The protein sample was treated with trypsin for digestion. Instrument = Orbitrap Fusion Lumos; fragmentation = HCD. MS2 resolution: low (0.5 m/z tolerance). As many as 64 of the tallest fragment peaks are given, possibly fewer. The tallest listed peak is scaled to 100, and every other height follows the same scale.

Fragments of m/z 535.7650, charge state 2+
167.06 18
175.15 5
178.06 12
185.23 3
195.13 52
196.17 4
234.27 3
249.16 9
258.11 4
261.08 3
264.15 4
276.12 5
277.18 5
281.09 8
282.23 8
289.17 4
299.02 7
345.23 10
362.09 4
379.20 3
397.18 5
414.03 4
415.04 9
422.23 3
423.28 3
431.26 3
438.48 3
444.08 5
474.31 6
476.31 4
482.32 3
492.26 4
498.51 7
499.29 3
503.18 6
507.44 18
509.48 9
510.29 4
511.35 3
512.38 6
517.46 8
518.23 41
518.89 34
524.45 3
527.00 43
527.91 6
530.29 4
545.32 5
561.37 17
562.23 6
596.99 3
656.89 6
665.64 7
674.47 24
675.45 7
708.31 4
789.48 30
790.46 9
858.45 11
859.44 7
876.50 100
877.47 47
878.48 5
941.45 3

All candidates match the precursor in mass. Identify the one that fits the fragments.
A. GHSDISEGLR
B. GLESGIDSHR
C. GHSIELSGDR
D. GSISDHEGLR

A.

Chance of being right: 0.99
Fragment assignments:
mz,ion
175.15,y1
345.23,y3
474.31,y4
561.37,y5
281.09,y5²⁺
674.47,y6
789.48,y7
876.50,y8
507.44,y9²⁺
195.13,b2
397.18,b4
510.29,b5
858.45,y8-H2O
264.15,b3-H2O
379.20,b4-H2O
492.26,b5-H2O
708.31,b7-H2O
167.06,a2
482.32,a5
527.00,prec-H2O²⁺
562.23,y5 M+1
675.45,y6 M+1
790.46,y7 M+1
877.47,y8 M+1